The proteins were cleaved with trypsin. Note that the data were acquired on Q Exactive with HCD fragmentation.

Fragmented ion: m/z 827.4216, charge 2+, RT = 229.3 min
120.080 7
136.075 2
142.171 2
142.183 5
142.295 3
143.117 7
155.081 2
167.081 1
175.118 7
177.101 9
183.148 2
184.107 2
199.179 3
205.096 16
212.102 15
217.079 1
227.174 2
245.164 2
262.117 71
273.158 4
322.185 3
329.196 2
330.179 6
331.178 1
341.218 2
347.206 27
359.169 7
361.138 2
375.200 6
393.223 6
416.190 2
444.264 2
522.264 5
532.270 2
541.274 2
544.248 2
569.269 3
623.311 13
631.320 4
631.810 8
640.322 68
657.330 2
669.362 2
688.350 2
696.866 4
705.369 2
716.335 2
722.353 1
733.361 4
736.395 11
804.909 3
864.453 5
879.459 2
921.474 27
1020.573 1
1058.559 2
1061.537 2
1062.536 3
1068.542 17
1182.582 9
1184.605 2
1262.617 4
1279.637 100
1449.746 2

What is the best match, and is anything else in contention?
GFGLPNFGQLTEAFR
Certainty: 99%

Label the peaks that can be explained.
imm(F) at 120.080, y1 at 175.118, a2 at 177.101, internal PN-CO at 184.107, b2 at 205.096, internal PN at 212.102, b3 at 262.117, y2 at 322.185, a4 at 347.206, internal PNF at 359.169, b4 at 375.200, y3 at 393.223, internal PNFG at 416.190, y4 at 522.264, internal PNFGQ at 544.248, b6-NH3 at 569.269, y5 at 623.311, y11-H2O²⁺ at 631.320, y11-NH3²⁺ at 631.810, y11²⁺ at 640.322, internal PNFGQL at 657.330, y12-NH3²⁺ at 688.350, y12²⁺ at 696.866, a7 at 705.369, b7-NH3 at 716.335, b7 at 733.361, y6 at 736.395, y7 at 864.453, y8 at 921.474, y9 at 1068.542, y10 at 1182.582, y11-NH3 at 1262.617, y11 at 1279.637, y13 at 1449.746

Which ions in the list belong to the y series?
y1, y2, y3, y4, y5, y6, y7, y8, y9, y10, y11, y12 and y13.

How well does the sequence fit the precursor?
That is an error of -1.5 ppm, since the calculated m/z is 827.4228.